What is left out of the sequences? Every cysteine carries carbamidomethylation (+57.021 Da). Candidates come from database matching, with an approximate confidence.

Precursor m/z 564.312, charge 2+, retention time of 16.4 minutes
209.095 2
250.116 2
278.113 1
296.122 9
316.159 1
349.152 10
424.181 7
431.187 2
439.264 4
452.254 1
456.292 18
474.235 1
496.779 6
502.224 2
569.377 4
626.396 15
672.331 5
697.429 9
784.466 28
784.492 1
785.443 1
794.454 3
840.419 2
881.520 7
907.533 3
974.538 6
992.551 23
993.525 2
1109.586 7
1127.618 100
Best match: YT(-h2o)PSAGLPALR
Match probability: 85%
Other possibilities: something else (15%)
Molecular formula: C52H82N14O14
Theoretical neutral mass: 1126.6135 Da
Backbone bonds with an ion: 7 of 10
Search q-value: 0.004
Stretches of unproven order: Y1-T2, P8-A9, L10-R11
Matched peaks: precursor = 1127.618, y8 = 784.466, y4 = 456.292, y6 = 626.396, y7 = 697.429, y9 = 881.520, b7 = 672.331, y4-NH3 = 439.264, y5 = 569.377, b9 = 840.419, b5 = 502.224, b4 = 431.187, a3 = 316.159, a5 = 474.235

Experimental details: organism=Akkermansia muciniphila ATCC BAA-835. Sample conditions: strain: ATCC BAA-835; treatment: monoculture; medium: BHI base medium; material: cell pellet; time: 24 h. Peptides were produced with trypsin as the protease. The mass spectrometer used for acquisition was timsTOF Pro.